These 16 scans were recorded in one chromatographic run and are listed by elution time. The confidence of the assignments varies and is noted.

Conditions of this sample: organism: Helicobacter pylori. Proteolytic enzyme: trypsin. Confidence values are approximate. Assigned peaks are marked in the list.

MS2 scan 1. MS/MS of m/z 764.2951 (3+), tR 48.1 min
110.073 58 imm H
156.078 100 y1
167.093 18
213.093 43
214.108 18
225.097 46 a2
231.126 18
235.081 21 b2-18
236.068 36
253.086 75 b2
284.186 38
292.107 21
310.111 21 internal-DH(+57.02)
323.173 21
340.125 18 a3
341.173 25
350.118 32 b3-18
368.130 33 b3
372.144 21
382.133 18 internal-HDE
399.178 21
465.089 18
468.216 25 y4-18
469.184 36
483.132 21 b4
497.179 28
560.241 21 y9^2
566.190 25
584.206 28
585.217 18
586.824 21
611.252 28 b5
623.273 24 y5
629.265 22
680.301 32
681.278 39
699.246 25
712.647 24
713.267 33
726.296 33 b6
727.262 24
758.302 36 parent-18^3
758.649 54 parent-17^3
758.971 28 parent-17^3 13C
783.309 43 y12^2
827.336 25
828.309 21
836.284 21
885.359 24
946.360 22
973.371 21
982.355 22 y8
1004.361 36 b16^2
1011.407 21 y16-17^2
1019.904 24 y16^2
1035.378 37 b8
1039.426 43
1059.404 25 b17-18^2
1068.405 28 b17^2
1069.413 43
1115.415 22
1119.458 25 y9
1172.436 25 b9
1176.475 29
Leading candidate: DHDDKDH(+57.02)DHHDEDHSDKH
Assignment confidence: 30%
Could also be: DHDDKDHDHHDEDH(+57.02)SDKH 15%; DHDDKDHDH(+57.02)HDEDHSDKH 5%; DHDDKDHD(+57.02)HHDEDHSDKH 5%

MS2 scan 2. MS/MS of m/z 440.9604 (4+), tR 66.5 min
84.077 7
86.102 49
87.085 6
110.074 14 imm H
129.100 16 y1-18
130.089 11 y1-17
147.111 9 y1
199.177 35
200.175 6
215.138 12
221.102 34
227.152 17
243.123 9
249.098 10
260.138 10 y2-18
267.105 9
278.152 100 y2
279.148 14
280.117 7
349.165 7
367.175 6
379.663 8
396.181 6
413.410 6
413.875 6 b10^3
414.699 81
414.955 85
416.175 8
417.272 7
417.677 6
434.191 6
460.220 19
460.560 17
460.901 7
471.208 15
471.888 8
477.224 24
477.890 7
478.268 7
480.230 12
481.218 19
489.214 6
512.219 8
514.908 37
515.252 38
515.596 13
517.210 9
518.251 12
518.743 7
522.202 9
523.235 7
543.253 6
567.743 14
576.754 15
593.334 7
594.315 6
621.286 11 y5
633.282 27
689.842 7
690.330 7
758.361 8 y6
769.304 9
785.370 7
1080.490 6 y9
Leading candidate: (+57.02)-IIEHMNAHHVEDMK
Assignment confidence: 35%
Could also be: IIEH(+57.02)MNAHHVEDMK 15%; IIEHMNAH(+57.02)HVEDMK 10%; IIEHM(+57.02)NAHHVEDMK 5%

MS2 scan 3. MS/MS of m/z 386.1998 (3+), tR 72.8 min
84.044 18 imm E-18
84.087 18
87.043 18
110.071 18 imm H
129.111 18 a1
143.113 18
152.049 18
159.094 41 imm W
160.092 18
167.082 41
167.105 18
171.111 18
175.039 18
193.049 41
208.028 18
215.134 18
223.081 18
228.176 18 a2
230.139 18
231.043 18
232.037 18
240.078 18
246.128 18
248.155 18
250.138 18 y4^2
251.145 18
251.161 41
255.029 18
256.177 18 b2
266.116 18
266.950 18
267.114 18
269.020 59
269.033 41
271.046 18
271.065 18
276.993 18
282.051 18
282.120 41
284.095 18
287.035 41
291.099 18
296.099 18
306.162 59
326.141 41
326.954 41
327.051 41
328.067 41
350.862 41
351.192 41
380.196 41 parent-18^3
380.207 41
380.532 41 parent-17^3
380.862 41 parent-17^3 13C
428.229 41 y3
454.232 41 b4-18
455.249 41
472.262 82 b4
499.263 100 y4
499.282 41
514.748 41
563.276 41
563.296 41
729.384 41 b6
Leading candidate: RVESWAH(+57.02)SK
Assignment confidence: 30%
Could also be: RVESWAHSK(+57.02) 15%

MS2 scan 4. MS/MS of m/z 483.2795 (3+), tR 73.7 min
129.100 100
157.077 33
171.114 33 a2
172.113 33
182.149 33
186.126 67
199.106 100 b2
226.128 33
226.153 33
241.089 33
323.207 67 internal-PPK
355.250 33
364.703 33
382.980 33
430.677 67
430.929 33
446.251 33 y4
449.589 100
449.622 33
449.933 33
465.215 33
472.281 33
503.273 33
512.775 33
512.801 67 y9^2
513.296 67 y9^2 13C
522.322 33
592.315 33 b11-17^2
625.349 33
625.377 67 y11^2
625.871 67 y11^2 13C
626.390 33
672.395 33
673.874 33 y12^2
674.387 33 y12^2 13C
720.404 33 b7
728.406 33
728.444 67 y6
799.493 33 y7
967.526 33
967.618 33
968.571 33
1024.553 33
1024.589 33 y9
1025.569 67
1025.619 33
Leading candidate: TPPKPQAPK(+57.02)PTTK
Assignment confidence: 50%
Could also be: TPPKPQAPKPTTK(+57.02) 20%

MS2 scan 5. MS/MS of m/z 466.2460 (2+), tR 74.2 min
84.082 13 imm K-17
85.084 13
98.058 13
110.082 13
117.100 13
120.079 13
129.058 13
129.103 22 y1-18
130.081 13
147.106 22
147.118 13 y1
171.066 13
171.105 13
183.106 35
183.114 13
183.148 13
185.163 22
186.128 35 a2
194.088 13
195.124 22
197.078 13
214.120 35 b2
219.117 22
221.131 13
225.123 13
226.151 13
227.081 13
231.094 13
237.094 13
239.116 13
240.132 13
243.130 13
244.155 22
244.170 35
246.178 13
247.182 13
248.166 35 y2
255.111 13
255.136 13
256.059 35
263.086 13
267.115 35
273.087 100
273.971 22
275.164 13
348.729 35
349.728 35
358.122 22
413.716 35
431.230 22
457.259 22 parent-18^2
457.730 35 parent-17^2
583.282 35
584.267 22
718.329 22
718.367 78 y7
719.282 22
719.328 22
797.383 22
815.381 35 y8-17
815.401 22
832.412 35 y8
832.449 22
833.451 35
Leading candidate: VNGGQDLTK
Assignment confidence: 99%

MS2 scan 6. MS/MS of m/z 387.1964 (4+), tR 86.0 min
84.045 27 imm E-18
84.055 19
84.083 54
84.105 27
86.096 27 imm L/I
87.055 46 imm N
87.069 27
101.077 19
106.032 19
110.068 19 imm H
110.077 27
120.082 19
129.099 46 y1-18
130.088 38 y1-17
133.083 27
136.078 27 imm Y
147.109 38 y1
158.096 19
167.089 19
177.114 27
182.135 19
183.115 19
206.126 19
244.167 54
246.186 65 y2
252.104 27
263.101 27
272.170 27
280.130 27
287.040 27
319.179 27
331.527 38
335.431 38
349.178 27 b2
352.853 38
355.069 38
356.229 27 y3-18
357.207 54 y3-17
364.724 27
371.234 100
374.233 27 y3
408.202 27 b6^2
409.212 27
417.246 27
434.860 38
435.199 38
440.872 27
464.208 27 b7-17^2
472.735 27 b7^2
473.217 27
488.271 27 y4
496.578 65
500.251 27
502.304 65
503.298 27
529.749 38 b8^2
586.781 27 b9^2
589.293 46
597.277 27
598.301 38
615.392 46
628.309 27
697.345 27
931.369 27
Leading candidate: (+57.02)-KYTIHDENNQVK
Assignment confidence: 50%
Could also be: KYTIH(+57.02)DENNQVK 10%; K(+57.02)YTIHDENNQVK 5%

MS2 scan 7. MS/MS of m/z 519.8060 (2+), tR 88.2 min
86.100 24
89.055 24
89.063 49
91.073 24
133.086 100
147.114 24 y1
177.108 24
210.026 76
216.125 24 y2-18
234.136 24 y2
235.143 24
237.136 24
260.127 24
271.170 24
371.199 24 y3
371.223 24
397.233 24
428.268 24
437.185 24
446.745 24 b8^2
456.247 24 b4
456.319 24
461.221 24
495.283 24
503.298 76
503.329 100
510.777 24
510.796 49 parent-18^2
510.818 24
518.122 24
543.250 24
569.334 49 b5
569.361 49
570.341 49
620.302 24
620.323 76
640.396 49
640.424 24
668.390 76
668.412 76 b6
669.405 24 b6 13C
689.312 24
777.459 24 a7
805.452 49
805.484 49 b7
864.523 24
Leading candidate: GRLEIVHSK
Assignment confidence: 99%

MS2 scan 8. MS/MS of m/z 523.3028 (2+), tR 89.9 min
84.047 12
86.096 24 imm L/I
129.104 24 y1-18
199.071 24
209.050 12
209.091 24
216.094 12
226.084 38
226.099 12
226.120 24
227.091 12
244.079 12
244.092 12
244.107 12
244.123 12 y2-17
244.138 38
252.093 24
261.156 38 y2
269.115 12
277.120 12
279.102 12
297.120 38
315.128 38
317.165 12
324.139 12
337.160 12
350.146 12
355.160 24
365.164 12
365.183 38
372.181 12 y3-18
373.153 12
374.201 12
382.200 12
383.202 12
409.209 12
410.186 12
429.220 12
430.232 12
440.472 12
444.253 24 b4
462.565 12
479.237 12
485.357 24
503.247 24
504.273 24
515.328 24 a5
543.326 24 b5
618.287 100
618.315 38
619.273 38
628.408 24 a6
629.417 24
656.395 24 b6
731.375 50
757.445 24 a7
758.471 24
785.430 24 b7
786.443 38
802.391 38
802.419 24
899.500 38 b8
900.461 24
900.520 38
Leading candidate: RVSTVLENK
Assignment confidence: 85%

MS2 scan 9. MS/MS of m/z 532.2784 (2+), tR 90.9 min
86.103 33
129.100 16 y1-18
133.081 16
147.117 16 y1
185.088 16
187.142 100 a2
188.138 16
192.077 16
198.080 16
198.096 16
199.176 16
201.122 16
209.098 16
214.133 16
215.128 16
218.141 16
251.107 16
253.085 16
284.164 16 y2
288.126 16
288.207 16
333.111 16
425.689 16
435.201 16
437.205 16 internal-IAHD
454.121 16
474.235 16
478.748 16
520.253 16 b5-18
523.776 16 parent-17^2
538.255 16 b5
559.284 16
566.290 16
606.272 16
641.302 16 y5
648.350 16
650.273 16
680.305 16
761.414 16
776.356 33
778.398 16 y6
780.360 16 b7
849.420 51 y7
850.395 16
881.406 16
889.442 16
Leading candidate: TIAHDIEHK
Assignment confidence: 99%

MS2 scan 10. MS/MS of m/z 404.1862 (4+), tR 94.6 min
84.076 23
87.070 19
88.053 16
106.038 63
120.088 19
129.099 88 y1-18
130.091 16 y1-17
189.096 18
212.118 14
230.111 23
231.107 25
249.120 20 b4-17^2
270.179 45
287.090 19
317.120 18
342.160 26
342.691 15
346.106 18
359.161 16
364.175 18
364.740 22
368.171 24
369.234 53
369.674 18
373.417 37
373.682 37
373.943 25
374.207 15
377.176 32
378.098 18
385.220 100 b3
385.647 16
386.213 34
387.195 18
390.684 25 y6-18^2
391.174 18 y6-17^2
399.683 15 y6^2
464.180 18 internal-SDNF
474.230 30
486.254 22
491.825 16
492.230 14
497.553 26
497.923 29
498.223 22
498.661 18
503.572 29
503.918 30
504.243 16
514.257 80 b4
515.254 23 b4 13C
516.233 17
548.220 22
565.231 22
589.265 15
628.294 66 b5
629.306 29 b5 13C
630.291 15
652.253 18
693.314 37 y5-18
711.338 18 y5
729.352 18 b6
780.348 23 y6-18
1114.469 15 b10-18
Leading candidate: RLDENTSSDNFM(+57.02)K
Assignment confidence: 50%
Could also be: RLDENTSSD(+57.02)NFMK 20%

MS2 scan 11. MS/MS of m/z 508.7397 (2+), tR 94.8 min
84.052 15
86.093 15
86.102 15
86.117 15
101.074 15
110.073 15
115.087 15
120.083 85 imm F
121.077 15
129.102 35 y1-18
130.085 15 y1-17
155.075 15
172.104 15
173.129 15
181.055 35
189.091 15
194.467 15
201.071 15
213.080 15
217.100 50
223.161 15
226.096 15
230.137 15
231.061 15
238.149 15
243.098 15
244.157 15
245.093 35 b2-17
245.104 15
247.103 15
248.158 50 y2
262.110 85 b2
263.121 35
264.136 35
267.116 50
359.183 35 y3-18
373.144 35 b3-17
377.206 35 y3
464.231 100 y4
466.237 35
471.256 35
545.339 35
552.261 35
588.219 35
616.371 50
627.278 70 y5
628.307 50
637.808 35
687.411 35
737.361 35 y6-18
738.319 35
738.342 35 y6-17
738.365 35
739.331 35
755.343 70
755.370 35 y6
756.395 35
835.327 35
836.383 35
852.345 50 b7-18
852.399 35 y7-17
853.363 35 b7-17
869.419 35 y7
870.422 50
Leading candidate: FNQYSETK
Assignment confidence: 99%

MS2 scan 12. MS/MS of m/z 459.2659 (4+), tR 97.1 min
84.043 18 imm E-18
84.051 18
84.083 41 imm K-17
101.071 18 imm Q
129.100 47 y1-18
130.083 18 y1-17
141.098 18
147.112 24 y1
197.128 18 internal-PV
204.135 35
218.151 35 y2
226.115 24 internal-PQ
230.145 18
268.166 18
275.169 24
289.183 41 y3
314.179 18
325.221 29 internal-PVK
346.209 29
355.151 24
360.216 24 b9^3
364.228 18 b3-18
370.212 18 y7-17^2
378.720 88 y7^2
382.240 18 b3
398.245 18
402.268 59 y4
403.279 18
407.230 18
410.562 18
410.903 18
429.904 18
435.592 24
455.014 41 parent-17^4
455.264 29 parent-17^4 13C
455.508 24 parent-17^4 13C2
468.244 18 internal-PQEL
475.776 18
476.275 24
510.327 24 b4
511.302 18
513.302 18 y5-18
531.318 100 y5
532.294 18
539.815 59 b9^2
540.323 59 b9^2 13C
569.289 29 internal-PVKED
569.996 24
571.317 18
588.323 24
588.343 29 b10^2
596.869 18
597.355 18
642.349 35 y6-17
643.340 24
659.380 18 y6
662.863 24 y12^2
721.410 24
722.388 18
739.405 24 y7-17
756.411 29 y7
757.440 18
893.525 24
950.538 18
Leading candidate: (+57.02)-KPVKPVKEDPQELAAK
Assignment confidence: 60%
Could also be: KPVK(+57.02)PVKEDPQELAAK 5%

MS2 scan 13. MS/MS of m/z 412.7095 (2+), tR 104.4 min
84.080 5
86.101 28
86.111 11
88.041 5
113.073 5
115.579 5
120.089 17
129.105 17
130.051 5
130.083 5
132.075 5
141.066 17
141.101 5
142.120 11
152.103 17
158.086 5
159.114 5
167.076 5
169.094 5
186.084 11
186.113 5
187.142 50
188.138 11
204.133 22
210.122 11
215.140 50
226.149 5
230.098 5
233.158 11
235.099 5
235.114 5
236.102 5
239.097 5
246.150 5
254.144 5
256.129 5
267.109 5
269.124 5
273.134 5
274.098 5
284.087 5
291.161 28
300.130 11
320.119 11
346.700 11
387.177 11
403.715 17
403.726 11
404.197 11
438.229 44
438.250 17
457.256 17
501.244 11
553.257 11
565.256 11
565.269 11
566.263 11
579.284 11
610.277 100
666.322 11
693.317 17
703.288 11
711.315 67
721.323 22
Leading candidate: no confident match

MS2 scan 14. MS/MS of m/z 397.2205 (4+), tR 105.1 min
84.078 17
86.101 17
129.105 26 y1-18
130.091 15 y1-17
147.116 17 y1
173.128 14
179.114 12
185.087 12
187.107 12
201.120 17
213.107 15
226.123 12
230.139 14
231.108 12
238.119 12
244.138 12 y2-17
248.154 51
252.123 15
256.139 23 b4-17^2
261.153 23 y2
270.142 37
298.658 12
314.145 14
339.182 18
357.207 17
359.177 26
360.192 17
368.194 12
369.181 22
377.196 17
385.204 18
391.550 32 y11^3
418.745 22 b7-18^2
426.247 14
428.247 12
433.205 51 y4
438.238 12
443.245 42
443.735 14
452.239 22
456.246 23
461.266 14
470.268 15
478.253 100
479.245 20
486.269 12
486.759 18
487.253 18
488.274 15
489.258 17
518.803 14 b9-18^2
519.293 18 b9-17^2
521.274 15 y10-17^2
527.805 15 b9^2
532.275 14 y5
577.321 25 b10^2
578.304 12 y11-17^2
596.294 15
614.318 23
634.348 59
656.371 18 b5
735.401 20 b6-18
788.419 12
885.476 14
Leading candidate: (+57.02)-RLSNKPTISVGDNK
Assignment confidence: 30%

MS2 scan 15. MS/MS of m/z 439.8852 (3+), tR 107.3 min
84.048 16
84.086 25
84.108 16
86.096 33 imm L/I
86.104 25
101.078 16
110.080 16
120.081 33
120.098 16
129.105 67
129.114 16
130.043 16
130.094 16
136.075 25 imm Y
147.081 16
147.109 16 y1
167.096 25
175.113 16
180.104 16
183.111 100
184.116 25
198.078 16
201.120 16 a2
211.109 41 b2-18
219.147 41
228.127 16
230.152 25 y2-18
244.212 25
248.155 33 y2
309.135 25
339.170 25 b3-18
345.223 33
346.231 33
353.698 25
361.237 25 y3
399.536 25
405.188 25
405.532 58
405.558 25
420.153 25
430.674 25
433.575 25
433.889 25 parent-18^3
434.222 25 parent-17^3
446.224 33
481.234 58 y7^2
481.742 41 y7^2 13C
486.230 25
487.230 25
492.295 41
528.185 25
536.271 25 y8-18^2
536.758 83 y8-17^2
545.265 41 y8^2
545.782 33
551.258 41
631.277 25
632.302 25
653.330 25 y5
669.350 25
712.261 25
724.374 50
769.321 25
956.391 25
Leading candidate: EVQNH(+57.02)YEITK
Assignment confidence: 70%

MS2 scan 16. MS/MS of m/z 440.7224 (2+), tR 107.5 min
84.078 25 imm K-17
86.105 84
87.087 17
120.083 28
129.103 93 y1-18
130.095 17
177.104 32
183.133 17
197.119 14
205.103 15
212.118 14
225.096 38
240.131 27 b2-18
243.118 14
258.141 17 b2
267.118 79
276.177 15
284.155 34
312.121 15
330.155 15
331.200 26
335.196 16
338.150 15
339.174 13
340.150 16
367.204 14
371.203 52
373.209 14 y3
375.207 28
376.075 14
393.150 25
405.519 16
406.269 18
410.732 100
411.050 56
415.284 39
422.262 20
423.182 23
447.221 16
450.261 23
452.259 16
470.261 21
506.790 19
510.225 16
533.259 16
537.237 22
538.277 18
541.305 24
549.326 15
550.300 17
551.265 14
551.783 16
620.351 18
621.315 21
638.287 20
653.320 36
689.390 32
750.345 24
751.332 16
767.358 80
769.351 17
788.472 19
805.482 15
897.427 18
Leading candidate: KESYEPK
Assignment confidence: 30%